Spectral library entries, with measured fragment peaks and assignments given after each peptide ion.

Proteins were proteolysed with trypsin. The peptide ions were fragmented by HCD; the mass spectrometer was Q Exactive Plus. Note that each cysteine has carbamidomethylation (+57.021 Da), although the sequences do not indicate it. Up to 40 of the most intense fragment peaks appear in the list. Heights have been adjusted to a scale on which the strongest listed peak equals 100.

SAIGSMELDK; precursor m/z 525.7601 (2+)
moz=74.060; height=1.8
moz=84.045; height=4.4; assignment=imm E-18
moz=84.081; height=9.5; assignment=imm K-17
moz=86.097; height=100.0; assignment=imm L/I
moz=87.056; height=4.8
moz=88.039; height=1.8; assignment=imm D
moz=92.862; height=2.2
moz=101.071; height=1.2
moz=102.055; height=4.8; assignment=imm E
moz=104.053; height=4.4; assignment=imm M
moz=110.071; height=4.2
moz=120.080; height=7.0
moz=129.102; height=8.5; assignment=y1-18
moz=130.086; height=3.7; assignment=y1-17
moz=131.081; height=20.5; assignment=a2
moz=136.075; height=5.0
moz=147.112; height=5.2; assignment=y1
moz=157.133; height=3.5
moz=159.076; height=8.3; assignment=b2
moz=171.112; height=2.2; assignment=internal IG
moz=175.119; height=3.9
moz=201.122; height=1.8
moz=262.139; height=2.8; assignment=y2
moz=375.224; height=1.8; assignment=y3
moz=779.359; height=3.3; assignment=y7
Estimated probability: 99%

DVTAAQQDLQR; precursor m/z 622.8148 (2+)
moz=86.097; height=13.1; assignment=imm L/I
moz=92.858; height=3.6
moz=92.863; height=3.0
moz=101.071; height=14.1; assignment=imm Q
moz=110.071; height=3.1
moz=112.087; height=3.3; assignment=imm R-17
moz=115.087; height=3.8
moz=127.087; height=9.3
moz=129.102; height=4.1
moz=130.086; height=2.9
moz=142.087; height=6.6
moz=145.097; height=27.9; assignment=internal TA-28
moz=155.081; height=4.5; assignment=internal TA-18
moz=158.092; height=3.2; assignment=y1-17
moz=172.072; height=4.3
moz=173.092; height=29.8; assignment=internal TA
moz=175.119; height=30.1; assignment=y1
moz=183.113; height=2.6
moz=187.107; height=100.0; assignment=a2
moz=200.103; height=7.7; assignment=internal AQ
moz=215.102; height=43.9; assignment=b2
moz=226.120; height=3.5; assignment=internal TAA-18
moz=240.098; height=3.7
moz=244.093; height=2.8; assignment=internal QD
moz=244.129; height=8.0; assignment=internal TAA
moz=271.139; height=3.0; assignment=internal AAQ
moz=298.140; height=27.7; assignment=b3-18
moz=303.178; height=7.9; assignment=y2
moz=316.150; height=12.2; assignment=b3
moz=355.123; height=2.5
moz=369.176; height=11.7; assignment=b4-18
moz=387.188; height=3.4; assignment=b4
moz=416.261; height=21.8; assignment=y3
moz=531.288; height=11.7; assignment=y4
moz=659.347; height=23.7; assignment=y5
moz=770.378; height=7.3; assignment=y6-17
moz=787.404; height=22.2; assignment=y6
moz=858.440; height=37.6; assignment=y7
moz=929.478; height=22.0; assignment=y8
moz=1030.525; height=19.3; assignment=y9
Estimated probability: 99%

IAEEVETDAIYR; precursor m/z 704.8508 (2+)
moz=102.055; height=31.8; assignment=imm E
moz=104.053; height=46.6
moz=129.065; height=3.8
moz=129.102; height=8.6
moz=136.076; height=44.7; assignment=imm Y
moz=145.097; height=15.7
moz=155.081; height=4.7
moz=157.133; height=88.1; assignment=a2
moz=158.092; height=4.1; assignment=y1-17
moz=173.092; height=39.3; assignment=internal AE-28
moz=175.119; height=41.7; assignment=y1
moz=182.081; height=11.2
moz=183.113; height=7.6
moz=185.128; height=100.0; assignment=b2
moz=193.097; height=17.1
moz=195.077; height=3.1
moz=201.087; height=39.3; assignment=internal AE
moz=201.123; height=11.8; assignment=internal EV-28
moz=206.092; height=3.0
moz=215.084; height=10.2
moz=221.092; height=24.0
moz=229.118; height=12.0; assignment=internal EV
moz=231.097; height=13.2; assignment=internal ET
moz=233.094; height=11.7
moz=241.081; height=11.1; assignment=internal EE-18
moz=253.117; height=3.7
moz=259.092; height=23.3; assignment=internal EE
moz=286.120; height=4.9
moz=314.170; height=15.1; assignment=b3
moz=321.154; height=4.3; assignment=y2-17
moz=330.128; height=17.2; assignment=internal AEE
moz=338.181; height=11.7; assignment=y2
moz=340.148; height=3.3
moz=401.205; height=3.0; assignment=internal TDAI
moz=522.300; height=13.9; assignment=y4
moz=637.330; height=4.7; assignment=y5
moz=738.377; height=8.1; assignment=y6
moz=867.419; height=18.1; assignment=y7
moz=966.477; height=10.5
moz=1095.521; height=4.5; assignment=y9
Estimated probability: 99%

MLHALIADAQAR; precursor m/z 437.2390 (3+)
moz=92.863; height=27.6
moz=98.984; height=8.0
moz=101.071; height=22.3; assignment=imm Q
moz=104.053; height=19.2; assignment=imm M
moz=110.071; height=100.0; assignment=imm H
moz=115.086; height=14.2
moz=116.071; height=8.6
moz=120.081; height=30.8
moz=129.102; height=72.9
moz=136.076; height=35.5
moz=141.065; height=18.4
moz=147.113; height=8.8
moz=149.023; height=15.1
moz=158.092; height=29.8; assignment=y1-17
moz=159.077; height=32.6; assignment=internal AD-28
moz=175.119; height=71.1; assignment=y1
moz=183.149; height=7.9
moz=185.165; height=73.3
moz=187.071; height=31.1; assignment=internal AD
moz=200.103; height=20.0; assignment=internal AQ
moz=209.104; height=36.8; assignment=internal HA
moz=213.159; height=7.7
moz=229.129; height=20.1; assignment=y2-17
moz=246.156; height=31.4; assignment=y2
moz=251.150; height=16.4; assignment=internal LH
moz=322.188; height=17.2; assignment=internal LHA
moz=350.182; height=15.0
moz=357.186; height=17.9; assignment=y3-17
moz=374.214; height=26.1; assignment=y3
moz=382.191; height=45.2; assignment=b3
moz=425.230; height=7.6; assignment=a4
moz=445.251; height=79.1; assignment=y4
moz=453.228; height=58.6; assignment=b4
moz=519.290; height=15.6
moz=538.317; height=7.7; assignment=a5
moz=560.278; height=65.2; assignment=y5
moz=566.311; height=43.2; assignment=b5
moz=631.318; height=37.0; assignment=y6
moz=659.381; height=58.4
moz=660.394; height=34.1
Estimated probability: 99%

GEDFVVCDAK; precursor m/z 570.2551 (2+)
moz=84.045; height=38.2; assignment=imm E-18
moz=84.081; height=41.5; assignment=imm K-17
moz=86.097; height=44.8
moz=92.862; height=6.0
moz=96.045; height=11.2
moz=102.055; height=35.3; assignment=imm E
moz=110.071; height=13.9
moz=120.081; height=57.8; assignment=imm F
moz=124.039; height=18.3
moz=129.102; height=83.7; assignment=y1-18
moz=130.086; height=12.7; assignment=y1-17
moz=133.042; height=9.5; assignment=imm C(cam)
moz=136.076; height=41.3
moz=141.066; height=63.9
moz=147.112; height=20.0; assignment=y1
moz=159.076; height=100.0; assignment=a2
moz=169.097; height=10.1
moz=175.118; height=17.5
moz=187.071; height=78.4; assignment=b2
moz=197.128; height=10.1
moz=215.139; height=14.9
moz=218.150; height=41.6; assignment=y2
moz=219.149; height=18.0
moz=235.107; height=41.5; assignment=internal DF-28
moz=263.103; height=22.9; assignment=internal DF
moz=276.064; height=16.7; assignment=internal CD
moz=302.098; height=48.3; assignment=b3
moz=333.176; height=15.0; assignment=y3
moz=347.101; height=14.3; assignment=internal CDA
moz=356.145; height=9.8
moz=362.172; height=7.9; assignment=internal DFV
moz=375.132; height=15.5; assignment=internal VCD
moz=493.209; height=34.2; assignment=y4
moz=592.275; height=38.0; assignment=y5
moz=598.368; height=5.4
moz=691.345; height=27.2; assignment=y6
moz=692.340; height=9.5
moz=766.455; height=9.7
moz=838.412; height=5.5; assignment=y7
moz=953.427; height=10.0
Estimated probability: 99%